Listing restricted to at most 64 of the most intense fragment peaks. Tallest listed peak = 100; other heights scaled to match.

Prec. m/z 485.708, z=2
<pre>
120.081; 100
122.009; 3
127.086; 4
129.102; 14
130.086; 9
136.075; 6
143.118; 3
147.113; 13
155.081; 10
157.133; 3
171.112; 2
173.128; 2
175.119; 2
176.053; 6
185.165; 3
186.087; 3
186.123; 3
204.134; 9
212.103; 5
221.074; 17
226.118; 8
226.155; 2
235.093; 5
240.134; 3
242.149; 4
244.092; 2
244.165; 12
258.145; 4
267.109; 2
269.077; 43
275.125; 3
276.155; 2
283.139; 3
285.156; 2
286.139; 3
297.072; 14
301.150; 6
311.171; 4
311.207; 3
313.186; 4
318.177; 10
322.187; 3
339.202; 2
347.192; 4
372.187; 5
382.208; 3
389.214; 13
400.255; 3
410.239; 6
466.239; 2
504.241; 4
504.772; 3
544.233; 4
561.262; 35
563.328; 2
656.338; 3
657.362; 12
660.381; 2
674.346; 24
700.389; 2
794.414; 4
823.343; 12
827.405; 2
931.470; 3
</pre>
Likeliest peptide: FC[Methylthio]IGDANGK
Confidence: 0.99
Modifications: methylthio (MMTS) blocking on C2
Chemical formula: C40H63N11O13S2
Monoisotopic mass: 969.4048 Da
From protein: Dihydrolipoyl dehydrogenase (AXG93_369s1030, A0A176VSI1)
Location: 409-417
Neutral mass: 969.401 Da
Specificity: one end was not made by the enzyme
Order not fixed by the main ion series: none
Fragment assignments: 120.081: imm. F, 269.077: a2, 561.262: y6, 674.346: y7, 129.102: y1-H2O, 297.072: b2, 147.113: y1, 389.214: y4, 823.343: y8, 318.177: y3, 204.134: y2, 130.086: y1-NH3, 301.150: y3-NH3, 372.187: y4-NH3, 504.241: y5, 544.233: y6-NH3, 286.139: int(IGD), 186.087: int(AN), 143.118: int(IG-CO), 656.338: y7-H2O, 186.123: y2-H2O, 171.112: int(IG), 244.092: int(GDA)

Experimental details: Sample species: Marchantia polymorpha. Proteins were digested with trypsin. Measured on Orbitrap Exploris 480 (HCD).